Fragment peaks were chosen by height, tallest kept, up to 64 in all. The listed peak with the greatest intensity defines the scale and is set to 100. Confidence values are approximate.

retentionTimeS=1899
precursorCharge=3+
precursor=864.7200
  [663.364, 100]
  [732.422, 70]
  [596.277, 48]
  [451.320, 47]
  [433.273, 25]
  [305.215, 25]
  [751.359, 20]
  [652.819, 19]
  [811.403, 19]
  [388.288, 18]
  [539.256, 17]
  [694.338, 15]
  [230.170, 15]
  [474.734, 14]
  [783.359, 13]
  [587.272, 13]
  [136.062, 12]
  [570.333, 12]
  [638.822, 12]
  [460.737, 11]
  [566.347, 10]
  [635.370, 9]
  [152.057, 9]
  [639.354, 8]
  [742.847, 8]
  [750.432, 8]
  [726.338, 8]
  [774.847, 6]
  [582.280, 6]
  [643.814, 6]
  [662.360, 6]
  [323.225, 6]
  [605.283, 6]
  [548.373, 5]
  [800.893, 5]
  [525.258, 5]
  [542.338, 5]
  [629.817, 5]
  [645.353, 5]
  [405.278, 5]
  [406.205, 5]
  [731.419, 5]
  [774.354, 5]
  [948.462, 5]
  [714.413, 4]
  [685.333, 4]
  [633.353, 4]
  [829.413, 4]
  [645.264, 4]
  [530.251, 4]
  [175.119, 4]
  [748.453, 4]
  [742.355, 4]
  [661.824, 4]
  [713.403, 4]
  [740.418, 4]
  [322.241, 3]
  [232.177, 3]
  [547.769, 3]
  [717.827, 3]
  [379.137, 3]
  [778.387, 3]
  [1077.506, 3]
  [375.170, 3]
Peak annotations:
mz,ion
732.422,y4-H3PO4
596.277,b8-H3PO4++
451.320,y1
433.273,b1
305.215,intact tag
652.819,b9-H3PO4++
811.403,b5-H3PO4
539.256,b7-H3PO4++
474.734,b6-H3PO4++
783.359,b11-H3PO4++
570.333,b2
566.347,y2
635.370,y3-H3PO4
639.354,b3-H3PO4
726.338,b10-H3PO4++
542.338,a2
405.278,a1
406.205,b5-H3PO4++
948.462,b6-H3PO4
645.264,b8++
1077.506,b7-H3PO4
375.170,int(NLM[Oxidation])
Peptide: [TMTpro]-QHS[Phospho]GDHENLM[Oxidation]NVPS[Phospho]DK[TMTpro] 0.99
Error: +0.3 ppm; Share of listed intensity explained: 50%; Cleavages seen: 5 of 15; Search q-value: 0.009; Protein's organism: Mus musculus

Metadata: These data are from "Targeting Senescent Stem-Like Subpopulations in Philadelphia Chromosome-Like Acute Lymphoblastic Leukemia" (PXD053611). Sampled organism(s): Mus musculus. The digesting enzyme was trypsin. The peptide ions were fragmented by HCD; the mass spectrometer was Q Exactive HF.